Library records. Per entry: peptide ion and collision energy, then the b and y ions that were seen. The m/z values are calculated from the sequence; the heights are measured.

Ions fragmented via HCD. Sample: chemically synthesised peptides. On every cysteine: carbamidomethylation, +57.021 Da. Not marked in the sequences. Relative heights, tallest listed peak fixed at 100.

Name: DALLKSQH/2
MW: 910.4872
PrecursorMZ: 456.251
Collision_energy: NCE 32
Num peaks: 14
156.077 100 y1
187.071 62 b2
284.135 10 y2
300.155 65 b3
306.677 18 y5(2+)
363.219 40 y6(2+)
371.167 54 y3
398.737 20 y7(2+)
413.239 9 b4
499.262 87 y4
612.346 98 y5
628.366 5 b6
725.430 34 y6
756.425 6 b7

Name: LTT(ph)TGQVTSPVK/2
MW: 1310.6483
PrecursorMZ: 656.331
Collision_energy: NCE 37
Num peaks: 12
147.113 44 y1
215.139 39 b2
246.181 15 y2
343.234 100 y3
396.153 3 b3
430.266 72 y4
531.314 68 y5
549.266 3 y10(2+)
630.382 47 y6
758.441 30 y7
815.462 94 y8
916.510 57 y9

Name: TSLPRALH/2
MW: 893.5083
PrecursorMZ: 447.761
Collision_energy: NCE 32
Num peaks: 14
156.077 51 y1
189.087 23 b2
269.161 3 y2
297.180 13 y5(2+)
340.198 3 y3
353.722 13 y6(2+)
397.238 7 y7(2+)
496.299 3 y4
555.325 4 b5
593.352 100 y5
626.362 9 b6
706.436 27 y6
739.446 19 b7
793.468 23 y7

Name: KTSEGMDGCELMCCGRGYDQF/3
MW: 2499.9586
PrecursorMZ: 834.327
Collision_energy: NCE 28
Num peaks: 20
166.086 100 y1
294.145 18 y2
409.172 20 y3
548.208 27 b10(2+)
604.750 13 b11(2+)
634.286 28 b6
647.244 9 y10(2+)
749.313 25 b7
806.335 12 b8
842.379 38 y7
936.862 25 b16(2+)
966.366 24 b9
1002.410 49 y8
1046.904 30 b18(2+)
1095.408 82 b10
1104.418 65 b19(2+)
1162.440 68 y9
1168.447 33 b20(2+)
1208.492 48 b11
1293.481 23 y10

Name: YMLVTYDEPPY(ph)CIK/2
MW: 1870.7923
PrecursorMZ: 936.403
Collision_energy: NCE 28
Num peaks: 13
147.113 3 y1
295.111 69 b2
408.195 46 b3
420.228 3 y3
507.264 6 b4
683.275 3 y10(2+)
760.310 9 y5
857.363 100 y6
986.405 11 y7
1101.432 20 y8
1264.496 19 y9
1365.543 42 y10
1464.612 13 y11

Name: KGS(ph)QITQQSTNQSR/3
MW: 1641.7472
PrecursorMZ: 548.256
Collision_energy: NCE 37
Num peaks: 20
175.119 17 y1
186.124 14 b2
252.630 1 y4(2+)
262.151 19 y2
303.154 1 y5(2+)
348.160 13 b6(2+)
353.122 2 b3
390.210 20 y3
476.218 1 b8(2+)
481.181 9 b4
504.252 53 y4
570.258 1 b10(2+)
594.265 33 b5
605.300 63 y5
692.332 100 y6
695.312 10 b6
820.391 41 y7
823.371 9 b7
948.449 6 y8
951.430 2 b8

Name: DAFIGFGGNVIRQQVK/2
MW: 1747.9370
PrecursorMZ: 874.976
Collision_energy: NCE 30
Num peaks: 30
147.113 30 y1
187.071 17 b2
246.181 15 y2
334.140 100 b3
374.240 5 y3
447.224 9 b4
502.298 4 y4
504.245 17 b5
549.823 4 y10(2+)
623.357 10 y11(2+)
624.330 4 b12(2+)
651.314 4 b6
651.867 35 y12(2+)
658.399 22 y5
688.359 4 b13(2+)
708.410 35 y13(2+)
752.389 4 b14(2+)
771.484 14 y6
781.944 15 y14(2+)
817.462 14 y15(2+)
870.552 7 y7
879.400 4 b9
978.468 6 b10
984.595 4 y8
1041.616 15 y9
1098.638 48 y10
1245.706 22 y11
1247.653 6 b12
1302.728 56 y12
1415.812 4 y13

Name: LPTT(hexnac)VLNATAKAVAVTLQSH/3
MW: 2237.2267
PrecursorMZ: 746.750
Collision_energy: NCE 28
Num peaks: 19
156.077 82 y1
211.144 48 b2
243.109 82 y2
312.192 15 b3
371.167 41 y3
484.251 38 y4
585.299 90 y5
684.367 51 y6
705.889 38 y14(2+)
755.405 100 y7
762.431 100 y15(2+)
811.965 37 y16(2+)
854.473 58 y8
925.510 45 y9
964.028 13 y17(2+)
1014.552 11 y18(2+)
1053.605 10 y10
1296.727 9 y13
1523.854 15 y15

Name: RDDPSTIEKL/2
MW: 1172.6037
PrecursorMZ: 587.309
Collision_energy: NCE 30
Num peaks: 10
260.197 38 y2
272.135 3 b2
387.162 56 b3
389.239 12 y3
571.247 3 b5
672.295 25 b6
785.379 47 b7
787.456 22 y7
914.421 100 b8
1042.516 3 b9

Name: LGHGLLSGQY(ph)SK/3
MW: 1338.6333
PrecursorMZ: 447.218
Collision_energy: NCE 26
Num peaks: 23
147.113 11 y1
171.113 4 b2
234.145 15 y2
296.184 2 b6(2+)
303.120 11 y4(2+)
308.172 9 b3
331.631 23 y5(2+)
339.700 11 b7(2+)
365.193 16 b4
368.211 6 b8(2+)
375.147 39 y6(2+)
431.689 5 y7(2+)
477.174 98 y3
478.277 76 b5
591.361 56 b6
605.233 33 y4
613.782 2 y11(2+)
662.255 100 y5
678.393 18 b7
735.415 9 b8
749.287 82 y6
862.371 2 y7
863.473 2 b9

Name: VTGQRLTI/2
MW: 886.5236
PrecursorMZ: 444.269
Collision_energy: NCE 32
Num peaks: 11
132.102 6 y1
201.123 14 b2
233.150 4 y2
394.735 1 y7(2+)
502.335 4 y4
542.305 4 b5
630.393 7 y5
655.389 2 b6
687.415 100 y6
756.436 3 b7
788.462 79 y7